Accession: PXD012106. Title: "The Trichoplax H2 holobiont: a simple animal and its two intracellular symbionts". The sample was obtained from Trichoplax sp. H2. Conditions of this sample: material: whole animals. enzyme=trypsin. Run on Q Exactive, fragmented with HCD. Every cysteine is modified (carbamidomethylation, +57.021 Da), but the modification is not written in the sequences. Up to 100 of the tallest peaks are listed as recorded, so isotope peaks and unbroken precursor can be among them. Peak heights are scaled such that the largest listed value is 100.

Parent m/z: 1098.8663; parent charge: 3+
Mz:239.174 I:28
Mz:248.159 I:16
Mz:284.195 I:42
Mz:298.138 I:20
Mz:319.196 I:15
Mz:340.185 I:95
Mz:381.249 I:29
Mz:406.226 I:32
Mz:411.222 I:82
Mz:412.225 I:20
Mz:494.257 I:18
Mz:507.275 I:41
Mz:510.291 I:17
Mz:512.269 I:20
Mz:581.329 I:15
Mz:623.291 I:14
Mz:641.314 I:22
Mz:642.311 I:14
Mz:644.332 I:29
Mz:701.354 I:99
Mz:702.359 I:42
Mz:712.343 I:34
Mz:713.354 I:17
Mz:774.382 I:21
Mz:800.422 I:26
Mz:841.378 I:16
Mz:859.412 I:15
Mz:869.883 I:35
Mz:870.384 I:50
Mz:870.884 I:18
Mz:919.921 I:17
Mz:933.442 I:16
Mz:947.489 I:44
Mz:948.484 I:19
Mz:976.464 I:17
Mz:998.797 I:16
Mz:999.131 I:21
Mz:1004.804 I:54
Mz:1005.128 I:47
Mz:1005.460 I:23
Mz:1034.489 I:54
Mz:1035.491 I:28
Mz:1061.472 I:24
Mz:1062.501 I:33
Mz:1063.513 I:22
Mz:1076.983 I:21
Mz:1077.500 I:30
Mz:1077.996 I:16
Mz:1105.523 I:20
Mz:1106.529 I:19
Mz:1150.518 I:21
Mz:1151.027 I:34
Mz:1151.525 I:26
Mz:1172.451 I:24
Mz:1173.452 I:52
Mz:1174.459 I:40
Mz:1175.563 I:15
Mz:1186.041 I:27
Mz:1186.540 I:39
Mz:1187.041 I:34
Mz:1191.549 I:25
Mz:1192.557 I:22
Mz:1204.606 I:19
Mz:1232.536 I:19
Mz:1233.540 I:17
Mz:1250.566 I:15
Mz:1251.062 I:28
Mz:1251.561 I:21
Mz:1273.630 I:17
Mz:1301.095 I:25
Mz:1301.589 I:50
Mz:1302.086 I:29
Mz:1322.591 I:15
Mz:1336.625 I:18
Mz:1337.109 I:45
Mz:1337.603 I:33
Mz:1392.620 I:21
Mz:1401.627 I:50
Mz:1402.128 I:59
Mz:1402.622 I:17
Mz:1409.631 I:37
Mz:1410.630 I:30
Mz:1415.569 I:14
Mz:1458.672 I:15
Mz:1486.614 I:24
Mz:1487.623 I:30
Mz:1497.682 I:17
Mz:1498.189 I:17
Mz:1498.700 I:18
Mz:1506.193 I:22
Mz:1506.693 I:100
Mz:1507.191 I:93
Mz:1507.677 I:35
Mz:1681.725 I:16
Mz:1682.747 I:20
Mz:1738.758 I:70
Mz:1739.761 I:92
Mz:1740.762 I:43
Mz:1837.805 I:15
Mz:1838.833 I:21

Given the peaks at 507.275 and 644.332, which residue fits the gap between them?
Peak-to-peak difference 137.057; matches histidine (H), residue mass 137.059.

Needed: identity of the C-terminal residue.
Lysine (K).

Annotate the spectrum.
{"248.159": "y2", "284.195": "b3", "319.196": "y3", "340.185": "PIE internal", "381.249": "b4", "406.226": "y4", "411.222": "PIEA internal", "412.225": "PIEA internal isotope", "507.275": "y5", "512.269": "PIEAT internal", "641.314": "PIEATE internal", "644.332": "y6", "701.354": "y7", "702.359": "y7 isotope", "800.422": "y8", "841.378": "y16++", "869.883": "y17++", "870.384": "y17++ isotope", "870.884": "y17++ 2nd isotope", "947.489": "y9", "948.484": "y9 isotope", "1062.501": "y10", "1063.513": "y10 isotope", "1076.983": "y21++", "1150.518": "y22++", "1151.027": "y22++ isotope", "1151.525": "y22++ 2nd isotope", "1186.041": "y23++", "1186.540": "y23++ isotope", "1187.041": "y23++ 2nd isotope", "1191.549": "y11", "1192.557": "y11 isotope", "1250.566": "y24++", "1251.062": "y24++ isotope", "1251.561": "y24++ 2nd isotope", "1301.095": "y25++", "1301.589": "y25++ isotope", "1302.086": "y25++ 2nd isotope", "1322.591": "y12", "1336.625": "y26++", "1392.620": "y13-NH3", "1409.631": "y13", "1410.630": "y13 isotope", "1497.682": "y29-NH3++", "1498.189": "y29-NH3++ isotope", "1498.700": "y29-NH3++ 2nd isotope", "1506.193": "y29++", "1681.725": "y16", "1738.758": "y17", "1739.761": "y17 isotope", "1740.762": "y17 2nd isotope", "1837.805": "y18"}

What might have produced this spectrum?
GLLPIEATEAFSDLVGGSQSMEDFVGHTSATK
Posterior probability: 99%

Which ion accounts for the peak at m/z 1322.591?
The peak at m/z 1322.591 is y12: the last 12 residues (MEDFVGHTSATK), charge 1+.

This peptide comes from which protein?
Epidermal retinol dehydrogenase 2 (TRIADDRAFT_62171, B3SD14, Trichoplax adhaerens), residues 275 to 306.